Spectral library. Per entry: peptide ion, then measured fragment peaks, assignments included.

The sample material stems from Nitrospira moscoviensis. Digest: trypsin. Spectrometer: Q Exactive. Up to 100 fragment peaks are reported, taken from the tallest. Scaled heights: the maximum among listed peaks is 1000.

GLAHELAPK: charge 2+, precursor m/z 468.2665
765.4195  100 = y(7)
732.3645  29
711.3694  49
694.3851  130 = y(6)
692.3687  206 = b(7)
674.3524  30 = b(7)-H2O
664.3761  59 = a(7)
661.3226  43
640.3323  32
633.3348  22
621.3326  153 = b(6)
618.3315  43
593.3340  59 = a(6)
579.2891  85
557.3264  182 = y(5)
548.2429  137
547.2574  28
539.3144  41 = y(5)-H2O
525.3090  41
522.2635  206
520.2498  97
508.2478  213 = b(5)
507.2399  44
494.2670  33
480.2515  49 = a(5)
479.2234  54
478.7331  22
451.2265  295 = LAHE internal
437.2102  57
428.2838  82 = y(4)
423.2355  34
407.2194  26
388.2528  65
383.2151  212 = y(7)(2+)
380.1902  72 = HEL internal
379.2065  96 = b(4)
366.1769  25
362.1803  60 = HEL-H2O internal
356.1904  42
351.2115  108 = a(4)
349.1478  27
347.6959  395 = y(6)(2+)
338.1445  161 = AHE internal
332.6907  34
324.1290  58
322.1850  26 = LAH internal
320.6725  50
315.2010  121 = y(3)
310.1773  20
304.1760  25
297.1721  48
275.1699  160
274.1329  25
267.1065  122 = HE internal
263.1605  57
253.0915  38
251.1493  40
249.0968  34 = HE-H2O internal
244.1641  975 = y(2)
242.1488  40 = b(3)
239.1127  36 = HE-CO internal
227.1376  40 = y(2)-NH3
226.1535  247 = y(2)-H2O
225.1228  31
225.0983  24
223.1537  26
210.0864  21
209.1023  217 = AH internal
204.1333  159
197.1276  257
196.1439  33
192.0757  48
187.1074  25
187.0707  24
186.1231  53
185.1277  26 = LA internal
181.1069  81 = AH-CO internal
171.1264  23
171.1118  438 = b(2)
169.0966  41 = AP internal
166.0605  46
155.0921  28
150.0656  36
147.1121  459 = y(1)
143.1172  967 = a(2)
141.1016  34 = AP-CO internal
136.0752  49
130.0856  267 = y(1)-NH3
129.1017  684 = y(1)-H2O
129.0657  51
110.0711  633 = immonium H
101.1073  102 = immonium K
86.0966  484 = immonium L/I
84.0810  821 = immonium K-NH3
84.0447  26 = immonium E-H2O
74.0604  21
72.6819  30
72.6783  22
72.0813  46
70.0655  1000 = immonium P
Confidence: confident, 99%

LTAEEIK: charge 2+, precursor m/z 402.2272
691.3577  26
690.3641  82 = y(6)
589.3148  96 = y(5)
531.3215  53
519.2485  19
518.2758  31 = y(4)
501.2374  30
500.2673  18 = y(4)-H2O
459.0956  34
444.6456  16
441.1603  14
432.2533  50
431.1733  60 = TAEE internal
431.1054  13
415.2170  15 = b(4)
413.1632  20
390.2067  67
389.2363  28 = y(3)
371.2260  40 = y(3)-H2O
367.0663  26
362.1902  54
342.6032  14
342.1931  25
333.1859  12
330.1274  115 = AEE internal
330.0522  36
316.1591  12
313.1117  29
312.1169  18 = AEE-H2O internal
303.1742  25
302.1325  23 = TAE internal
299.0590  29
295.1013  77
288.2007  60
286.1489  25
260.1952  120 = y(2)
259.0900  45
255.1069  15
245.1241  14
242.1837  15 = y(2)-H2O
240.0937  17
239.0936  109
233.1484  31
227.1123  20
227.0210  19
225.0412  129
221.0827  18
215.1371  69 = b(2)
210.0863  33
210.0245  16
202.1053  68
201.1227  26
201.0856  69
200.1020  29
197.1271  51 = b(2)-H2O
187.1428  176 = a(2)
186.0625  85
183.0755  25
182.0912  22
177.1009  14
175.1177  123
173.0907  51
171.1114  19
169.1324  23
167.0538  53
158.0910  22
158.0676  145
155.0807  31
152.1059  59
147.1118  125 = y(1)
145.0962  15
144.0759  22
143.1170  18
142.1217  125
130.0858  56 = y(1)-NH3
129.1015  114 = y(1)-H2O
129.0651  12
125.1067  32
123.1162  18
120.0801  82
116.0704  15
112.0864  33
102.0547  182 = immonium E
101.0707  21
91.0575  12
87.0552  16
86.0964  1000 = immonium L/I
85.0398  16
84.0808  70 = immonium K-NH3
84.0445  193 = immonium E-H2O
84.0396  14
74.0603  62 = immonium T
72.1045  30
72.1006  23
72.0810  64
70.0654  55
69.0702  15
60.0448  19
57.0213  22
56.0500  13
Confidence: confident, 99%